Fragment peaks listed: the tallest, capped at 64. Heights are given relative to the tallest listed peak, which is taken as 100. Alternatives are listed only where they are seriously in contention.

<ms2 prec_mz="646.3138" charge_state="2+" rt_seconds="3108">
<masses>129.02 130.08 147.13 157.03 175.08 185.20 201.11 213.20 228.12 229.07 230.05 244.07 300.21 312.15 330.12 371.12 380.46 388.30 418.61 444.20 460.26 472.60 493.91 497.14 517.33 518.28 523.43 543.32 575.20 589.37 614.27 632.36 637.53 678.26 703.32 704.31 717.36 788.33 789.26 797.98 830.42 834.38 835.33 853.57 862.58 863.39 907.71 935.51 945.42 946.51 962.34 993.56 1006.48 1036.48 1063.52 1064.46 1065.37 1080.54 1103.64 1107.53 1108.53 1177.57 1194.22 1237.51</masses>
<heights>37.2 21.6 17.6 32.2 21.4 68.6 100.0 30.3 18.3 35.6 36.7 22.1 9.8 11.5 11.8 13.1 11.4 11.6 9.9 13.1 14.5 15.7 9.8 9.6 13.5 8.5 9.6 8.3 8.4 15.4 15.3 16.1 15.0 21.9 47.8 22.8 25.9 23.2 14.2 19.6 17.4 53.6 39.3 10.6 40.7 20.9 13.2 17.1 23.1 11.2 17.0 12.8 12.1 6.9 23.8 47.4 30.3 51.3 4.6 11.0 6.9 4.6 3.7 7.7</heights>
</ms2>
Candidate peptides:
- DLTQMADEQLK, almost certain, 99%
Calculated monoisotopic mass: 1290.6126 Da; Intensity explained: 38%; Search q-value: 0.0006; Taxon: Xenopus laevis; Precursor neutral mass: 1290.613 Da; Residues the ladder does not order: D1-L2, Q9-L10
Identified fragments: 129.02 [y1-H2O] | 147.13 [y1] | 201.11 [a2] | 229.07 [b2] | 312.15 [b3-H2O] | 330.12 [b3] | 371.12 [y3-NH3] | 388.30 [y3] | 517.33 [y4] | 589.37 [b5] | 614.27 [y5-H2O] | 632.36 [y5] | 637.53 [p-H2O++] | 703.32 [y6] | 704.31 [y6 isotope] | 834.38 [y7] | 945.42 [y8-NH3] | 946.51 [y8-NH3 isotope] | 962.34 [y8] | 1063.52 [y9]

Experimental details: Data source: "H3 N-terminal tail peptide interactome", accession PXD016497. The specimen is from Xenopus laevis. Recorded for this sample: material: egg extract; extract: biotinylated H3.3 N-terminal tail peptide pull-down, streptavidin beads. Digested with trypsin. Which instrument and fragmentation? Orbitrap Fusion and HCD. Fragment m/z values are accurate only to about 0.5.